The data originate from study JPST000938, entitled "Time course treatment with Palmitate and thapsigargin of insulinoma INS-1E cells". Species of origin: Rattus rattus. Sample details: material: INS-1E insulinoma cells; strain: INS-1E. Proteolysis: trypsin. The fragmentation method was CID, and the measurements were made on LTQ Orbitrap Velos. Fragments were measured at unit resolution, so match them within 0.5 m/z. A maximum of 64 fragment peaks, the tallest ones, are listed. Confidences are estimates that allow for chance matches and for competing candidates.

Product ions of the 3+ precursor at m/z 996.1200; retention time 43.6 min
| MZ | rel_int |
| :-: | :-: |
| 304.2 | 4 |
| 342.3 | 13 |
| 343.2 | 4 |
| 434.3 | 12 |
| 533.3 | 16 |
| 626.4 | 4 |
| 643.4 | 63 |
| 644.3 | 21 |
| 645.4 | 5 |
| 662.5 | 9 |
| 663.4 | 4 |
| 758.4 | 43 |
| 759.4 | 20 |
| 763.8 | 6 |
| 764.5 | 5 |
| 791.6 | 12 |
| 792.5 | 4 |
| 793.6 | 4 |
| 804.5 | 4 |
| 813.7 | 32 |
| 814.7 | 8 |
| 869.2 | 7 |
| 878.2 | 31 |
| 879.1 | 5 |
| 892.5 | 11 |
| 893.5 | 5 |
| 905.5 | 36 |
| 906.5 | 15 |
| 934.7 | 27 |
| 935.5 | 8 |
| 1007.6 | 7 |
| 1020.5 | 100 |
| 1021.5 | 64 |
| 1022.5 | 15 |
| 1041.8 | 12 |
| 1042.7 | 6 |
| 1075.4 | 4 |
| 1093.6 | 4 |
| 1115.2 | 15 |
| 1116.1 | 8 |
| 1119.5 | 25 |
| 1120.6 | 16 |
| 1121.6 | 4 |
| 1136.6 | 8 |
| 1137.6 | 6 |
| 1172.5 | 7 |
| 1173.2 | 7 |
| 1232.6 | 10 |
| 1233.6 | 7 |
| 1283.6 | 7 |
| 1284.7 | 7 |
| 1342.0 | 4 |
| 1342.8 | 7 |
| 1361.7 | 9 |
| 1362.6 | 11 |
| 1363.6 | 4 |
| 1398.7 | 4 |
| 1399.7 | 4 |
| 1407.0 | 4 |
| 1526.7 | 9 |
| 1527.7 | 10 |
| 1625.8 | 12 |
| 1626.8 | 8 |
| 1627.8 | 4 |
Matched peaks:
m/z 304.2: y2
m/z 434.3: b1
m/z 533.3: b2
m/z 626.4: y5-NH3
m/z 643.4: y5
m/z 662.5: b3
m/z 663.4: b3 iso1
m/z 758.4: y6
m/z 759.4: y6 iso1
m/z 791.6: b4
m/z 792.5: b4 iso1
m/z 804.5: b11-H2O^2
m/z 813.7: b11^2
m/z 878.2: b12^2
m/z 892.5: b5
m/z 893.5: b5 iso1
m/z 905.5: y7
m/z 906.5: y7 iso1
m/z 934.7: b13^2
m/z 1007.6: b6
m/z 1020.5: y8
m/z 1021.5: y8 iso1
m/z 1041.8: b15^2
m/z 1115.2: b16^2
m/z 1119.5: y9
m/z 1120.6: y9 iso1
m/z 1136.6: b7
m/z 1137.6: b7 iso1
m/z 1232.6: y10
m/z 1233.6: y10 iso1
m/z 1283.6: b8
m/z 1284.7: b8 iso1
m/z 1361.7: y11
m/z 1398.7: b9
m/z 1399.7: b9 iso1
m/z 1526.7: b10
m/z 1527.7: b10 iso1
m/z 1625.8: b11
m/z 1626.8: b11 iso1
Assignment: (itraq8)-EVEETDEM(ox)DQVELVDFDPNQER 0.99
Calculated mass: 2985.3340 Da
Mass error: +1.4 ppm
Bond coverage: 18 of 21
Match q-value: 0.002
Observed mass: 2985.338 Da
Order taken from the database: P18-Q20, E21-R22